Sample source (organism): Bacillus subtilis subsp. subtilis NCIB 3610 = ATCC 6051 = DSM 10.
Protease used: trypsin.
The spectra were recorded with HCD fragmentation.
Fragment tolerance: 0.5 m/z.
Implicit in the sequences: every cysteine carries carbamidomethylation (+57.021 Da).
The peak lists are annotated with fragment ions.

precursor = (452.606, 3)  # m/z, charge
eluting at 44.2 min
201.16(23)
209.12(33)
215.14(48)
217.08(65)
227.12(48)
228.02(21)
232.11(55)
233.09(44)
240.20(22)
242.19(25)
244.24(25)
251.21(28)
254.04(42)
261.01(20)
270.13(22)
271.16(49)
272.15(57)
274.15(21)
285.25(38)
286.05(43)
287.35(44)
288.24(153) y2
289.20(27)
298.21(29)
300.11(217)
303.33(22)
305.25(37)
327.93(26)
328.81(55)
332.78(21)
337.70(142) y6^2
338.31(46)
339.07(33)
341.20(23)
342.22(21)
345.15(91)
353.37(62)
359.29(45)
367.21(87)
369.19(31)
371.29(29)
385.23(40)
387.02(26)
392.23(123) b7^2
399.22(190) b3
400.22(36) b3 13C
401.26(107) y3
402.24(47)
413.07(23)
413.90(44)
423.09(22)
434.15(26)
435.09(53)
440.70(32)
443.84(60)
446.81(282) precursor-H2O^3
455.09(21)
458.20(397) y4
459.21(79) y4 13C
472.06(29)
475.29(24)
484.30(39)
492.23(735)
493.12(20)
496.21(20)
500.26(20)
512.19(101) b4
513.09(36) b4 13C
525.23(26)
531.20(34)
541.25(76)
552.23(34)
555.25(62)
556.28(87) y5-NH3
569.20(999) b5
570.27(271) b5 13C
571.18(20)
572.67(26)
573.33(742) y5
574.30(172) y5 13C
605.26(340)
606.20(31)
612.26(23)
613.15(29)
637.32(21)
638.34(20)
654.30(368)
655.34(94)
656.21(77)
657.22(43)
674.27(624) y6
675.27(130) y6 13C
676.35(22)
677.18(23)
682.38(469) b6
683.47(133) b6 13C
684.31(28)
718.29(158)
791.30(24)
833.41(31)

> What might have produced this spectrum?
1) RLELGITDGLIR (0.99)

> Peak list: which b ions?
b3, b4, b5, b6 and b7.